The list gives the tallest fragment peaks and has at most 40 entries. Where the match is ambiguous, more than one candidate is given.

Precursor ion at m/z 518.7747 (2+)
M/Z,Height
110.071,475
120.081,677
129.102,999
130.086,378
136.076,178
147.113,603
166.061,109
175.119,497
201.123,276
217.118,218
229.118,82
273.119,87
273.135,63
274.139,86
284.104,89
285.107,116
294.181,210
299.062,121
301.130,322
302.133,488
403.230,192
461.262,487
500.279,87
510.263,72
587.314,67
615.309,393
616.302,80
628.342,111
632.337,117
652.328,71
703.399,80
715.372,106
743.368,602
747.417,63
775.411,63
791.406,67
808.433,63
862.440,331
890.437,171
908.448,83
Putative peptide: DLRTEQFK
Probability correct: 0.99
Alternatives: n/a
Formula: C45H73N13O15
Error: -0.1 ppm
Share of listed intensity explained: 61%
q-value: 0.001
Measured neutral mass: 1035.535 Da
Explained peaks: 120.081 = imm. F, 129.102 = y1-H2O, 130.086 = y1-NH3, 147.113 = y1, 201.123 = a2, 229.118 = b2, 294.181 = y2, 461.262 = y7^2, 500.279 = internal LRTE, 510.263 = precursor-NH3^2, 587.314 = a5, 615.309 = b5, 652.328 = y5, 715.372 = a6, 743.368 = b6, 791.406 = y6-NH3, 808.433 = y6, 862.440 = a7, 890.437 = b7

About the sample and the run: enzyme=trypsin. Acquisition: HCD on Orbitrap Exploris 480.